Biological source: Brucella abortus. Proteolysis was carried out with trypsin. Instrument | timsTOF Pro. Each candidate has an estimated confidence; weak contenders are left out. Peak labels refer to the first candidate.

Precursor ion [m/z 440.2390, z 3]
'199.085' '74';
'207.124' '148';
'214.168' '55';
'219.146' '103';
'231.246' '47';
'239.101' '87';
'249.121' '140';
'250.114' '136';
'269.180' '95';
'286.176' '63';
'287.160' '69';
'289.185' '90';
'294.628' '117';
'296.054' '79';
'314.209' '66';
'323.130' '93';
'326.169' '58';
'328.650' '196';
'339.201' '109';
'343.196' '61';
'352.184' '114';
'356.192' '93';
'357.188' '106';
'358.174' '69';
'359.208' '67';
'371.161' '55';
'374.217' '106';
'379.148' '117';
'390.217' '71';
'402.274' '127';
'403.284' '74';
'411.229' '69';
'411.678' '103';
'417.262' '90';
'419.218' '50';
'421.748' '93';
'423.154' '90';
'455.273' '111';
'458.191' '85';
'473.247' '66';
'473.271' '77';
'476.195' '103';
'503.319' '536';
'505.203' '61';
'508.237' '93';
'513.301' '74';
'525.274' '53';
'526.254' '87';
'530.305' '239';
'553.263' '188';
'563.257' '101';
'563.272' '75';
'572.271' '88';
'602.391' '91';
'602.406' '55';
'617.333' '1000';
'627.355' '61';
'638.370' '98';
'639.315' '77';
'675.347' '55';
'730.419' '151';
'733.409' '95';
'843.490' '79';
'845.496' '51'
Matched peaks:
y3 +AQR 374.217
y5 +GV 530.305
y6 +S 617.333
y7 +I 730.419
y8 +L 843.490
b5 476.195
y3-17 357.188
y4-18 455.273
b4-18 371.161
b5-18 458.191
int SLI 314.209
int GVAQ 356.192
Ranked matches:
1. AETSSLISGVAQR, probability 90%
Molecular formula: C54H95N17O21 | Monoisotopic mass: 1317.6888 Da | Share of listed intensity explained: 30% | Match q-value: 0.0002 | Protein: ATP synthase subunit delta (atpH, Q57B85) | Residues: 2-14 | Protein's organism: Brucella abortus